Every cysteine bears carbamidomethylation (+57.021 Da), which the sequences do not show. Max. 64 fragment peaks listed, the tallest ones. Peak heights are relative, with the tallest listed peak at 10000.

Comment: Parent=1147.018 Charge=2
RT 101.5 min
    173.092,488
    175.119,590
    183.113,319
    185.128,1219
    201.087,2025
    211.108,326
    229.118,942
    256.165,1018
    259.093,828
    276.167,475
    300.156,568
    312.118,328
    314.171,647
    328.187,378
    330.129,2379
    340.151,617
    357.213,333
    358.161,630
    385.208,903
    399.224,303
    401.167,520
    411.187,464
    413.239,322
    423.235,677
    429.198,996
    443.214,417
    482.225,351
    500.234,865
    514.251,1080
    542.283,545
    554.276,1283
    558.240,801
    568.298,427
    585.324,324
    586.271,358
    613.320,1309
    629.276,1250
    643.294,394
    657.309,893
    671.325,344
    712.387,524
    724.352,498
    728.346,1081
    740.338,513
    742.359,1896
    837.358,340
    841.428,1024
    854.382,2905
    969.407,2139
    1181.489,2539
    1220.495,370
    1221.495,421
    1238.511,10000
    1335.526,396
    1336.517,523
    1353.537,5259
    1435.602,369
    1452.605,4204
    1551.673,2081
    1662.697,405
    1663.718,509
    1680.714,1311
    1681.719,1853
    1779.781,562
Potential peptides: {"AIAEEVEVVDGPDDNGEMFTR": "secure"}
Modifications: none
Calculated monoisotopic mass: 2292.0216 Da
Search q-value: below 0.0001
Protein's organism: Dicentrarchus labrax
Precursor neutral mass: 2292.021 Da
Order not fixed by the main ion series: A1-I2, P12-D13, G16-E17
Explained peaks:
ion	m/z
y1	175.119
y2	276.167
y3	423.235
y4	554.276
y6	740.338
y7	854.382
y8	969.407
y10	1181.489
y11	1238.511
y12	1353.537
y13	1452.605
y14	1551.673
y15	1680.714
y16	1779.781
b2	185.128
b3	256.165
b4	385.208
b5	514.251
b6	613.320
b7	742.359
b8	841.428
y7-17	837.358
y11-18	1220.495
y12-18	1335.526
y12-17	1336.517
y15-18	1662.697
b7-18	724.352
a4	357.213
a6	585.324
AE-28 internal	173.092
AE internal	201.087
EV-18 internal	211.108
EV internal	229.118
EE internal	259.093
AEE-18 internal	312.118
IAE internal	314.171
VEV internal	328.187
AEE internal	330.129
EEV-18 internal	340.151
EEV internal	358.161
AEEV internal	429.198
IAEE internal	443.214
y11-18+i	1221.495
y15+i	1681.719

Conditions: Derived from Dicentrarchus labrax. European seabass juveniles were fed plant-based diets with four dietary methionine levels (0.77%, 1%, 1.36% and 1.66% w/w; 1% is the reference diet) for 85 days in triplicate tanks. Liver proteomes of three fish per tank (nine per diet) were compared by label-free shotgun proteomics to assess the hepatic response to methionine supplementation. Sample conditions: material: liver; time: 85 days of feeding. Protein cleavage by trypsin. Instrument used: Q Exactive.